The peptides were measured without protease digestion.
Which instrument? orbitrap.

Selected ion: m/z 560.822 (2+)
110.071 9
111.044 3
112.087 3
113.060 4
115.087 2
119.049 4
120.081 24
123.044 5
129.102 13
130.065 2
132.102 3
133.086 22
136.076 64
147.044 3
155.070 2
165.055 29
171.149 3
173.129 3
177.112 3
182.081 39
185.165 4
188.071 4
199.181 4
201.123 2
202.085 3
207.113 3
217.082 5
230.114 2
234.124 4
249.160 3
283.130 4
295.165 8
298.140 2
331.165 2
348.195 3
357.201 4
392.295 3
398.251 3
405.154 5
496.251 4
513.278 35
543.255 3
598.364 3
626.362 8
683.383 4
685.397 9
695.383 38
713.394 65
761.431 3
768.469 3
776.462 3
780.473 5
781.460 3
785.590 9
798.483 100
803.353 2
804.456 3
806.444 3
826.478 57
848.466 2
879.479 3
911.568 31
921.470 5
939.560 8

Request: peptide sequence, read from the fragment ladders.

Precursor: m/z 560.822; charge: 2+; neutral mass: 1119.629 Da.

b ladder from the N-terminus, baseline proton = 1.007:
b 398.251: +397.244 = unidentified residues
b 513.278: +115.027 = D
b 626.362: +113.084 = L/I
b 713.394: +87.032 = S
b 826.478: +113.084 = L/I
b 939.560: +113.082 = L/I
From the last b ion up to MH+ less water: 163.07 = Y

These steps get as far as [397.244 Da]DLSLLY, leaving the gaps open. L stands for leucine or isoleucine, which have the same mass.

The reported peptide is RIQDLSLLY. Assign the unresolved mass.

The gap of 397.244 is RIQ, calculated 397.244.
Its calculated mass is 1119.629 Da, and the precursor gives 1119.629.

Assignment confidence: confident, 99%
Peak labels: 112.087: imm R-NH3; 136.076: imm Y; 173.129: internal-LS-CO; 182.081: y1; 201.123: internal-LS; 295.165: y2; 348.195: b6-H2O²⁺; 357.201: b6²⁺; 398.251: b3; 496.251: b4-NH3; 513.278: b4; 598.364: a5; 626.362: b5; 685.397: a6; 695.383: b6-H2O; 713.394: b6; 798.483: a7; 826.478: b7; 911.568: a8; 939.560: b8